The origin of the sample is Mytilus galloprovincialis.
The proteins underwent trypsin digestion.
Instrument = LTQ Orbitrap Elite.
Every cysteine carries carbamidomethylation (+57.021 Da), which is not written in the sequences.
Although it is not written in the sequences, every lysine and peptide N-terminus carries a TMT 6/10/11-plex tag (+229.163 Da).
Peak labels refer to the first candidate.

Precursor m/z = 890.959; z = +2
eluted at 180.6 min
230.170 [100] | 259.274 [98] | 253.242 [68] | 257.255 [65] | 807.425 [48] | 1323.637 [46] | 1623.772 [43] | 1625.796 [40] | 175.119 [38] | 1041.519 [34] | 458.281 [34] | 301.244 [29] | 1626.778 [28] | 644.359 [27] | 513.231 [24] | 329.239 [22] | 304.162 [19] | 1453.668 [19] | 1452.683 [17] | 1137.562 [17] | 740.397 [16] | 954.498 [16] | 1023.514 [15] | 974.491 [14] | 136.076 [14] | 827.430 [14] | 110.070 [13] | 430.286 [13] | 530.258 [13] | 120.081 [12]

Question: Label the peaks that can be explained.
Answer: 175.119 (y1), 304.162 (y2), 530.258 (y4), 740.397 (y6), 827.430 (y7), 974.491 (y8), 1137.562 (y9), 1323.637 (y10), 1452.683 (y11), 329.239 (b1), 458.281 (b2), 644.359 (b3), 807.425 (b4), 954.498 (b5), 1041.519 (b6), 513.231 (y4-NH3), 1023.514 (b6-H2O), 301.244 (a1), 430.286 (a2), 120.081 (immonium F), 136.076 (immonium Y), 230.170 (tag ion)

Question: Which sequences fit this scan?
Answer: VEWYFSPLPEER 99%

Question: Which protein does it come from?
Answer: 3-hydroxyisobutyryl-CoA hydrolase, mitochondrial (MGAL_10B003007, A0A8B6DLS0), residues 375 to 386.

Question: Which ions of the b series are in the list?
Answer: b1, b2, b3, b4, b5 and b6.